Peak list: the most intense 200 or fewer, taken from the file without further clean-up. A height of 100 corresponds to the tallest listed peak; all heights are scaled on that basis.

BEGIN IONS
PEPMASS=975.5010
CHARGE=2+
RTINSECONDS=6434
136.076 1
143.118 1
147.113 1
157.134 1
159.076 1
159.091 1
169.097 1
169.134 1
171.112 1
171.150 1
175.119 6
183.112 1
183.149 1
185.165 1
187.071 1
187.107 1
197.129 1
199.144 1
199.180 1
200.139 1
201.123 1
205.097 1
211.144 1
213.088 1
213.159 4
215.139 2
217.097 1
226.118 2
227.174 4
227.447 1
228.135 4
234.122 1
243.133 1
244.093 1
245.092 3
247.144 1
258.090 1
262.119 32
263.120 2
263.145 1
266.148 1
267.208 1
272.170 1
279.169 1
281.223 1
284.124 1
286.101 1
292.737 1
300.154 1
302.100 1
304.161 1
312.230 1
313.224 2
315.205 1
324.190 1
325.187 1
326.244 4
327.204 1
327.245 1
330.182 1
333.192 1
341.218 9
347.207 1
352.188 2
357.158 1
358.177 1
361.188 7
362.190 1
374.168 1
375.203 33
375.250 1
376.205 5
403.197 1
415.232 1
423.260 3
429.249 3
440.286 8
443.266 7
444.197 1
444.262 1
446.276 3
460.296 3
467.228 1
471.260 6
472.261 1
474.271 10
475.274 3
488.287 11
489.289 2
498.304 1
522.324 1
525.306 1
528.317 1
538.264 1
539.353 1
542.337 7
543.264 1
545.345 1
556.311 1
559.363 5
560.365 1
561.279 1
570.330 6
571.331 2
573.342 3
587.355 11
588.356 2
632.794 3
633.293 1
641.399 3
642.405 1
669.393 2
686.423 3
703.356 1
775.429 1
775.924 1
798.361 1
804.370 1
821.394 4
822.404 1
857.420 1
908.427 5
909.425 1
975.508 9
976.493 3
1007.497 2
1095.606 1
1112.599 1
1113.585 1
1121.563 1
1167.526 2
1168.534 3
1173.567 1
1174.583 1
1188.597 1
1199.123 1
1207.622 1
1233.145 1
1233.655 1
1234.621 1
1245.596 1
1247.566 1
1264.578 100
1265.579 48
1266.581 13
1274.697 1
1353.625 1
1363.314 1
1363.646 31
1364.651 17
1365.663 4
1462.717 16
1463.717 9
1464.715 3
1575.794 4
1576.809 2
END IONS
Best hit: FNLLVVPC[Carbamidomethyl]VSPWAYER
ID confidence: near certain
Modified residues: carbamidomethylation on C8
Precursor mass error: +0.3 ppm
Bond coverage: 13 of 15
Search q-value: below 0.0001
Protein: Peptidase M14 domain-containing protein (MXAN_5214, Q1D1V7)
Location: 112-127
Species: Myxococcus xanthus
Neutral mass: 1948.987 Da
Order taken from the database: F1-N2, P11-W12
Ion assignments: y10 = 1264.578, y10 iso1 = 1265.579, b3 = 375.203, b2 = 262.119, y11 = 1363.646, y11 iso1 = 1364.651, y12 = 1462.717, y10 iso2 = 1266.581, b4 = 488.287, b5 = 587.355, y12 iso1 = 1463.717, internal NLL = 341.218, internal NLLV = 440.286, y1 = 175.119, b5-NH3 = 570.330, b4-NH3 = 471.260, y7 = 908.427, a5 = 559.363, b3 iso1 = 376.205, internal NL = 228.135, y13 = 1575.794, internal LL = 227.174, y6 = 821.394, internal LV = 213.159, y11 iso2 = 1365.663, internal LLV = 326.244, y10^2 = 632.794, y12 iso2 = 1464.715, b2-NH3 = 245.092, b6 = 686.423, y8 = 1007.497, b6-NH3 = 669.393, b5 iso1 = 588.356, y13 iso1 = 1576.809, b4 iso1 = 489.289, b2 iso1 = 263.120, b5-NH3 iso1 = 571.331, y9 = 1167.526, internal LV-CO = 185.165, internal LL-CO = 199.180, a3 = 347.207, internal PC[Carbamidomethyl] = 258.090, internal NL-CO = 200.139, internal VPC[Carbamidomethyl] = 357.158, b4-NH3 iso1 = 472.261, y7 iso1 = 909.425, y10^2 iso1 = 633.293, internal LVV = 312.230, y6-NH3 = 804.370, internal VP = 197.129, internal VV = 199.144, y3 = 467.228, y2 = 304.161, imm W = 159.091, y6 iso1 = 822.404, internal VS = 187.107, internal VP-CO = 169.134, y4 = 538.264, a2 = 234.122, a5 iso1 = 560.365, internal VV-CO = 171.150, internal LLV iso1 = 327.245, imm Y = 136.076, internal VS-H2O = 169.097, b3-NH3 = 358.177

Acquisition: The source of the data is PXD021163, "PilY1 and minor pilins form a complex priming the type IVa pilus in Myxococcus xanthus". The analysed material came from Myxococcus xanthus DK 1622. The sample: strain: DK1622 derivative. Proteins were digested with trypsin. The mass spectrometer was Q Exactive.